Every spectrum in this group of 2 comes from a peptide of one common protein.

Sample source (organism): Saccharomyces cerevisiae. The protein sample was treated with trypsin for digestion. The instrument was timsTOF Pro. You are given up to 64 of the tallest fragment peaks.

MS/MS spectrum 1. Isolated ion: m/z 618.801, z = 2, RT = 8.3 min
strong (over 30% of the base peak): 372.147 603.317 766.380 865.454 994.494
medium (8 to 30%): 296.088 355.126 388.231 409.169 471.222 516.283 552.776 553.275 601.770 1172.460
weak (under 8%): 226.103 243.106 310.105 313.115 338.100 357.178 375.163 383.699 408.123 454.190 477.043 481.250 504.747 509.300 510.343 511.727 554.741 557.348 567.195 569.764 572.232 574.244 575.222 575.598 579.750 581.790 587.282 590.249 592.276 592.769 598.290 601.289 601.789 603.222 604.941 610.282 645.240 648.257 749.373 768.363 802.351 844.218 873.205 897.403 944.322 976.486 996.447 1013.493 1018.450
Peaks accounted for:
mz,ion
243.106,b2
355.126,b3-NH3
357.178,int QEV
372.147,b3
383.699,y6 2+
388.231,y3
454.190,b4-NH3
471.222,b4
516.283,y4
552.776,y9-H2O 2+
553.275,y9-NH3 2+
603.317,y5
610.282,precursor-NH3 2+
766.380,y6
865.454,y7
976.486,y8-H2O
994.494,y8
Rank 1: NQEVYSQVNR - very strong

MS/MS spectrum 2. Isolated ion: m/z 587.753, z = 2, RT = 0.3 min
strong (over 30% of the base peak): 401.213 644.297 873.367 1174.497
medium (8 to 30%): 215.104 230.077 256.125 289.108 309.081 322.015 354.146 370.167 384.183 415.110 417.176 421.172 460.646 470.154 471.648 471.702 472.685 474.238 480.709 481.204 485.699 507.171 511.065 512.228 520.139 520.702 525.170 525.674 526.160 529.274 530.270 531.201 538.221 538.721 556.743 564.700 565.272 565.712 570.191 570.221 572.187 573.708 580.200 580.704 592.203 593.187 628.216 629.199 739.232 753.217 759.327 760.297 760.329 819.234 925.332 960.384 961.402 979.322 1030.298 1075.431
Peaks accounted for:
mz,ion
215.104,b2
384.183,y3-NH3
401.213,y3
471.702,y8-H2O 2+
480.709,y8 2+
529.274,y4
531.201,b5
538.221,y9 2+
538.721,y9 2+ isotope
628.216,b6-H2O
629.199,b6-NH3
644.297,y5
759.327,y6
873.367,y7
960.384,y8
1075.431,y9
1174.497,precursor
Rank 1: VDSNDDQPER - very strong

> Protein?
Sporulation protein RMD1 (RMD1, Q03441).

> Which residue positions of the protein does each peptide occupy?
VDSNDDQPER (2-11), NQEVYSQVNR (97-106).

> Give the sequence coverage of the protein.
Coverage: 20 of 430 residues, 5%.